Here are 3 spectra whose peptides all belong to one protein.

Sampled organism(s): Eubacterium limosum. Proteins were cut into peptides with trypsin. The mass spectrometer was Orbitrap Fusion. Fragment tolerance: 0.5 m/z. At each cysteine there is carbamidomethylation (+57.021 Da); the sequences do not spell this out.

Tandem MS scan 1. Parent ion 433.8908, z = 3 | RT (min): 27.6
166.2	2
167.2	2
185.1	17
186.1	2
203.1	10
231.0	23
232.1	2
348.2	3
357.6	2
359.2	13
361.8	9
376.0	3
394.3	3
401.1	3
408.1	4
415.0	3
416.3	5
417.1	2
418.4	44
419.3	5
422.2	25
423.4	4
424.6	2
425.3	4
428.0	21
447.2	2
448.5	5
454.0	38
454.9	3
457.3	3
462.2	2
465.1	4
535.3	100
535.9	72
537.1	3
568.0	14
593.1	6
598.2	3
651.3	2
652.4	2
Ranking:
* DDYAIHIIPDK	99%
Peak assignments: {"a2": 203.1, "b2": 231.0, "y3": 359.2, "y6 2+": 361.8, "b3": 394.3, "y7 2+": 418.4, "parent-H2O 3+": 428.0, "y8 2+": 454.0, "b4": 465.1, "y9 2+": 535.3}

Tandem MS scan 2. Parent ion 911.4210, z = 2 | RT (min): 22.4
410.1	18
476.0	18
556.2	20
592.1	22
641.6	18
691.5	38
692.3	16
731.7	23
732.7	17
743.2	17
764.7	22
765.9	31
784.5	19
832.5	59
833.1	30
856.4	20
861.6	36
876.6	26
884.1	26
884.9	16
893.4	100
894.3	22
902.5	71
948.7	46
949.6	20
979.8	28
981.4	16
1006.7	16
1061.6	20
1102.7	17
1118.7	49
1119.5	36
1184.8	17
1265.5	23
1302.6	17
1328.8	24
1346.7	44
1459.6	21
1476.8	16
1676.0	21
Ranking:
* SASDDDLGIEQSEEAKK	99%
Peak assignments: {"y6": 691.5, "y13 2+": 731.7, "b8-H2O": 743.2, "y15 2+": 832.5, "b9-H2O": 856.4, "parent-H2O 2+": 902.5, "y8": 948.7, "y8 isotope": 949.6, "y9": 1061.6, "y10": 1118.7, "y10 isotope": 1119.5, "y12-H2O": 1328.8, "y12": 1346.7, "b14-NH3": 1459.6, "b14": 1476.8, "b16": 1676.0}

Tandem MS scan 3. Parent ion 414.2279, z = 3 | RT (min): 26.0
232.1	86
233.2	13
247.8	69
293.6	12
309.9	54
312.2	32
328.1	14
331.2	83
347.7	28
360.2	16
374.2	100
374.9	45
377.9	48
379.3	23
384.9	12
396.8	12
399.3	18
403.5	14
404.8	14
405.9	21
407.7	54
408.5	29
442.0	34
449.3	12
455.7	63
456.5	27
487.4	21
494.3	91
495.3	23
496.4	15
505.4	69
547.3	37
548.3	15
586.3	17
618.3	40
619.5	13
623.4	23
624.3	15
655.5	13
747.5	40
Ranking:
* KAVTFAEYVGR	99%
Peak assignments: {"y2": 232.1, "y4 2+": 247.8, "b6 2+": 309.9, "y5 2+": 312.2, "y3": 331.2, "y6 2+": 347.7, "b7 2+": 374.2, "b8 2+": 455.7, "y4": 494.3, "y4 isotope": 495.3, "b9 2+": 505.4, "b5": 547.3, "b5 isotope": 548.3, "b6": 618.3, "b6 isotope": 619.5, "y5": 623.4, "b7": 747.5}

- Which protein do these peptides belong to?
  Chaperone protein HtpG (htpG, A0AAC9W1V7).

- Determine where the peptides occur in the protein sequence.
  DDYAIHIIPDK (58-68), KAVTFAEYVGR (424-434), SASDDDLGIEQSEEAKK (494-510).

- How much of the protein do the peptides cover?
  The peptides include 39 of the 636 residues of the protein (6%).